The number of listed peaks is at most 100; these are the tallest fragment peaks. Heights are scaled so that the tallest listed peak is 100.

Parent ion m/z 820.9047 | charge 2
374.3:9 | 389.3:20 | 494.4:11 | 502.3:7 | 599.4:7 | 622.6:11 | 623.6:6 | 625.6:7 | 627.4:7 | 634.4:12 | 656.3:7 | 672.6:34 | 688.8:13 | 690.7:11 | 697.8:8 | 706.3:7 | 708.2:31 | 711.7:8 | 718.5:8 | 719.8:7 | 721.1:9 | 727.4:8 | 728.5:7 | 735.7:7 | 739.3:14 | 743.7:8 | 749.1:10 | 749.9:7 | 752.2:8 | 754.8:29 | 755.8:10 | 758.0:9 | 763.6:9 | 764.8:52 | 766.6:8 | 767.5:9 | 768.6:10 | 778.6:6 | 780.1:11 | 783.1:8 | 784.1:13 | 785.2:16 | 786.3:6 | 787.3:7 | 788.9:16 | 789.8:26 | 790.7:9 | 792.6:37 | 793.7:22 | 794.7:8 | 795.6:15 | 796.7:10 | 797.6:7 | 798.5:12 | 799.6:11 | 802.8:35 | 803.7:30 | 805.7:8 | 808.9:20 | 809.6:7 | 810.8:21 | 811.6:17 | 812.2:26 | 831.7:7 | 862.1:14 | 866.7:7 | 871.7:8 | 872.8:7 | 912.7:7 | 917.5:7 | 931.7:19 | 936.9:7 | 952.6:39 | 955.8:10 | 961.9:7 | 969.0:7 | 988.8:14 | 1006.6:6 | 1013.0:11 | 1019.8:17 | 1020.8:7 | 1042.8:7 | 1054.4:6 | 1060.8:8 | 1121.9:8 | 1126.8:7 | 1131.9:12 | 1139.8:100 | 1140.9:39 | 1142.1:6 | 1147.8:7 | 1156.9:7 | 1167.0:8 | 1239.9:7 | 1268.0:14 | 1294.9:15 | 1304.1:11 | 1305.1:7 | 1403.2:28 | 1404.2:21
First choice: (ac)-ALM(ox)QPSYGIQSM(ox)LK (prob. 0.99)
PTMs: acetylation on the N-terminus, oxidation on M3 and oxidation on M12
Calculated monoisotopic mass: 1639.7950 Da
Precursor error: -0.1 ppm
Share of listed intensity explained: 33%
Cleavages seen: 10 of 13
Measured neutral mass: 1639.795 Da
Residues whose order the peaks leave open: S11-K14
Peak labels:
b3: 374.3
y3-H2O: 389.3
y4: 494.4
b4: 502.3
b5: 599.4
y5: 622.6
y12++: 708.2
y6-NH3: 718.5
y6: 735.7
y13++: 764.8
y7: 792.6
y7 M+1: 793.7
precursor-H2O++: 812.2
b7-H2O: 831.7
y8: 955.8
b9: 1019.8
b9 M+1: 1020.8
y9: 1042.8
y10: 1139.8
y10 M+1: 1140.9
b10: 1147.8
y11: 1268.0

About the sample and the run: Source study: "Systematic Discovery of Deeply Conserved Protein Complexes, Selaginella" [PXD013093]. Derived from Selaginella moellendorffii. The digest was prepared with trypsin. For these measurements the instrument was Orbitrap Fusion Lumos. MS2 resolution: low (0.5 m/z tolerance).